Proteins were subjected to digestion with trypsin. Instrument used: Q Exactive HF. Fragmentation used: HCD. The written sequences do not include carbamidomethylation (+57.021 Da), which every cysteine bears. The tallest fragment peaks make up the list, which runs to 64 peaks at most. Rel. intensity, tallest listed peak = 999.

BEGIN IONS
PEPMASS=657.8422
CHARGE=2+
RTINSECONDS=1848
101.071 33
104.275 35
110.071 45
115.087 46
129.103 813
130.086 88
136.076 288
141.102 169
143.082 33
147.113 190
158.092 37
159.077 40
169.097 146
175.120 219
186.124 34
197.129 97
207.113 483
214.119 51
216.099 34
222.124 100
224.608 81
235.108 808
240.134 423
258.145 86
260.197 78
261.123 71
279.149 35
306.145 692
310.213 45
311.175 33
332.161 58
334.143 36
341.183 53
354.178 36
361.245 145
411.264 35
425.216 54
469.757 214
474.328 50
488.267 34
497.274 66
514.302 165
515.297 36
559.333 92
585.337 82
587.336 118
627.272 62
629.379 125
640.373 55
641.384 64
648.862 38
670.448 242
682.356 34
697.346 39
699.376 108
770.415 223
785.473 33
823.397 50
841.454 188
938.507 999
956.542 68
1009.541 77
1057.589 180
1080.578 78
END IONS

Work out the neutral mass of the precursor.
The calculation (m/z − 1.00728) × 2 returns 1313.670 Da.

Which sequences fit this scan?
AYAAPAANAPLER 99%

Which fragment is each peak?
internal-AA-CO 115.087
immonium Y 136.076
internal-AP-CO 141.102
internal-AA 143.082
y1-NH3 158.092
internal-AP 169.097
y1 175.120
a2 207.113
b2 235.108
internal-AAP 240.134
b3 306.145
y6-H2O++ 341.183
internal-PAAN 354.178
internal-PAANA 425.216
y9++ 469.757
y4-NH3 497.274
y4 514.302
y5 585.337
y6-NH3 682.356
y6 699.376
y7 770.415
y8 841.454
y9 938.507
y10 1009.541
y11 1080.578

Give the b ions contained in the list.
b2 and b3.